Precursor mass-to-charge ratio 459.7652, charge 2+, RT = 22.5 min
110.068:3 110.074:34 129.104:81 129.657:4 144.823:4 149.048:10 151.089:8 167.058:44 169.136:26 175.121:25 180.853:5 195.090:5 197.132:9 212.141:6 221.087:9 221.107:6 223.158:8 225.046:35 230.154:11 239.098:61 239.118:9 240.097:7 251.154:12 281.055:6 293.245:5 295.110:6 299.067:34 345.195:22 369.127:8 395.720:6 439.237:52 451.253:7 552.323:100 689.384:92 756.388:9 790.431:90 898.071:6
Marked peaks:
y1 175.12
y3 439.24
y4 552.32
y5 689.38
y5^2 345.20
y6 790.43
y6^2 395.72
b2 230.15
b2-H2O 212.14
precursor-NH3^2 451.25
internal TH-H2O 221.11
internal HL-CO 223.16
internal TH 239.12
internal HL 251.15
Imm-H 110.07
Ranked matches:
  KTHLTYR 99%
Elemental formula: C41H67N13O11
Matched intensity: 55%
Backbone bonds with an ion: 5 of 6
Measured neutral mass: 917.516 Da
Order not fixed by the main ion series: T5-Y6

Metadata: Sample organism: Homo sapiens. The digest was prepared with trypsin. Frag. method: HCD.